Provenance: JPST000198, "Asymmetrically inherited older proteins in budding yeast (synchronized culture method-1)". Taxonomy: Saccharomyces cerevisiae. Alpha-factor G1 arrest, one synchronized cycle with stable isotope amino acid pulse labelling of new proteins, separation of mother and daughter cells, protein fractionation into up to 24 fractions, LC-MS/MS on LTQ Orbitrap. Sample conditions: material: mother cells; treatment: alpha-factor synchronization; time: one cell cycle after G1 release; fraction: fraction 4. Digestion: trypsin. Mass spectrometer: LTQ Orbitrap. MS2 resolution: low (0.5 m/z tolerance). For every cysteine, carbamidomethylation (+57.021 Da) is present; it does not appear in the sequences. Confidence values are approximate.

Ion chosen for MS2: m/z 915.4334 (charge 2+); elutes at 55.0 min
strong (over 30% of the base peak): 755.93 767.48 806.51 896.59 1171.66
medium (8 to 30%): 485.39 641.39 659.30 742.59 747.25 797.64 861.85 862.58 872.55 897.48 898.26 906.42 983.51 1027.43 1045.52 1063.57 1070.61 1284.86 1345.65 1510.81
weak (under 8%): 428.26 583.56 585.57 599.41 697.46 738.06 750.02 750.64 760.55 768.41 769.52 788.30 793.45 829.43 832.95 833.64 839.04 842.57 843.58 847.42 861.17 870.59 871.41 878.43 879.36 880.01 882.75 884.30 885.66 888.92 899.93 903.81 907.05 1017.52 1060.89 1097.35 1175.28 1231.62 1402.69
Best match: SMTPEITSSEPANGPPSK
ID confidence: 0.99
Other possibilities: none found
Mods: none
Mass error: +0.5 ppm
Share of listed intensity explained: 72%
Source protein: Chromo domain-containing protein 1 (CHD1, P32657)
Protein positions: 1300-1317
Fragment ions: y4 at 428.26, y5 at 485.39, y6 at 599.41, b6-H2O at 641.39, b6 at 659.30, y15^2+ at 755.93, b7 at 760.55, y8 at 767.48, y8 isotope at 768.41, y16-H2O^2+ at 797.64, y16^2+ at 806.51, b8-H2O at 829.43, b8 at 847.42, y9-H2O at 878.43, y9 at 896.59, y9 isotope at 897.48, y10 at 983.51, b10-H2O at 1045.52, b10 at 1063.57, y11 at 1070.61, y12 at 1171.66, b12 at 1231.62, y13 at 1284.86, b13 at 1345.65, b14 at 1402.69, y15 at 1510.81